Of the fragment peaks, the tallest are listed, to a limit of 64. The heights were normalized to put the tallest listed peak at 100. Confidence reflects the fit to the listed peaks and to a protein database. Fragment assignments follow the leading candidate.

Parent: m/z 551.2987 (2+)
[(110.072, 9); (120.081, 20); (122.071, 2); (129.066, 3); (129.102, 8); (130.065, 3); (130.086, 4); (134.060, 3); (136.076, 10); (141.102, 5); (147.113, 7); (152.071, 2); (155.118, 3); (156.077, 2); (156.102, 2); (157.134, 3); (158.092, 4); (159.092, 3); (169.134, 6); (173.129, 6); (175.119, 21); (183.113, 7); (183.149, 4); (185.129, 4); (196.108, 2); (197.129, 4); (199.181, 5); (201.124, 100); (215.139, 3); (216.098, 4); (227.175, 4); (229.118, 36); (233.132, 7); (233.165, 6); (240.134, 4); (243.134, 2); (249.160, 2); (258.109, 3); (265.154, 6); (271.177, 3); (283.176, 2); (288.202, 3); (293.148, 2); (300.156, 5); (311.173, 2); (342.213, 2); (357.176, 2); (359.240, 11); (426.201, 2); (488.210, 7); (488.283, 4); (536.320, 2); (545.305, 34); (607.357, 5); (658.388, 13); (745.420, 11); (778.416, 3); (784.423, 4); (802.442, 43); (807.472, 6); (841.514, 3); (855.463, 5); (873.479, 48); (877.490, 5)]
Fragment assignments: 175.119 = y1 +R | 288.202 = y2 +L | 359.240 = y3 +A | 488.283 = y4 +E | 545.305 = y5 +G | 658.388 = y6 +L | 745.420 = y7 +S | 802.442 = y8 +G | 873.479 = y9 +A | 229.118 = b2 +DL | 300.156 = b3 +A | 357.176 = b4 +G | 158.092 = y1-NH3 | 271.177 = y2-NH3 | 342.213 = y3-NH3 | 855.463 = y9-H2O | 426.201 = b5-H2O | 201.124 = a2 | 129.066 = internal-AG | 157.134 = internal-LA-CO | 185.129 = internal-LA | 216.098 = internal-AGS | 258.109 = internal-GEA
First choice: DLAGSLGEALR
Confidence: 0.99
Alternative assignments: none
Explained intensity: 66% | Cleavages seen: 9 of 10 | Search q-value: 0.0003 | From protein: Probable methylthioribulose-1-phosphate dehydratase (LOC118276195, A0A9R0DEM3) | Position in protein: 156-166 | Measured neutral mass: 1100.583 Da | Residues whose order the peaks leave open: D1-L2

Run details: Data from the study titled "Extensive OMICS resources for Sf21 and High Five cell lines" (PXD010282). The study's record names Spodoptera frugiperda and Trichoplusia ni. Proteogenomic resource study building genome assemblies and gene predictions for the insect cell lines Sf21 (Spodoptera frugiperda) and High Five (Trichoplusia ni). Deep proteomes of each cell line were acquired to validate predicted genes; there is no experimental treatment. Experimental condition: strain: Sf21; material: cells; extract: tryptic peptides, high pH reversed-phase prefractionated; method: MaxQuant Andromeda peak list, HCD FTMS. The peptides result from digestion with trypsin. Charge deconvolution was applied to those fragments whose charge was readable.